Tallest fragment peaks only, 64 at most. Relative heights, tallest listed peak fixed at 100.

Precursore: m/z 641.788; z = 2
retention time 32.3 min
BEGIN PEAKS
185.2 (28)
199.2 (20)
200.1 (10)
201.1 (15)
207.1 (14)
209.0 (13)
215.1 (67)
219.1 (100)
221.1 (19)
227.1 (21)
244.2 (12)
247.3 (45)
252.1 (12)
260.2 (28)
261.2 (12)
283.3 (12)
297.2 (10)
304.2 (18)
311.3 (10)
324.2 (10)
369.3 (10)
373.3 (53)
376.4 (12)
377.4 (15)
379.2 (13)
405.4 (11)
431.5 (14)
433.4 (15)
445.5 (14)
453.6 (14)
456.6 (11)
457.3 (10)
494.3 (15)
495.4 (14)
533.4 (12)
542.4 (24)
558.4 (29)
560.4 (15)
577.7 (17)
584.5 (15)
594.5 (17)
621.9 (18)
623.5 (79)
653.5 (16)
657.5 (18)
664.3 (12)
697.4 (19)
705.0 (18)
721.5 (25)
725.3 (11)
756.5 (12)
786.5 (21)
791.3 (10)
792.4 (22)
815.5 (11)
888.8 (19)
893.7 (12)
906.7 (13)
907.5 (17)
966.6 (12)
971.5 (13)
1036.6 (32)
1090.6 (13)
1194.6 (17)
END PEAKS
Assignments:
457.3,y(3)
558.4,y(4)
721.5,y(5)
792.4,y(6)
907.5,y(7)
1036.6,y(8)
247.3,b(2)
971.5,b(8)-H2O
219.1,a(2)
697.4,a(6)
Suggested sequence: VFEDAYTYM[+15.9949]K (confidence 0.99)
Modified residues: oxidation on M9 | Molecular formula: C59H83N11O19S | Backbone bonds with an ion: 6 of 9 | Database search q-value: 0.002 | From protein: Dynein axonemal heavy chain 8 (Dnah8, Q91XQ0) | Protein positions: 2538-2547 | Protein's organism: Mus musculus | Observed mass: 1281.561 Da | Order taken from the database: V1-F2, Y8-K10

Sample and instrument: Sample organism: Mus musculus. The digest was prepared with trypsin. Run on LTQ Orbitrap Elite, fragmented with CID. Low-resolution MS/MS; allow 0.5 m/z on fragment masses.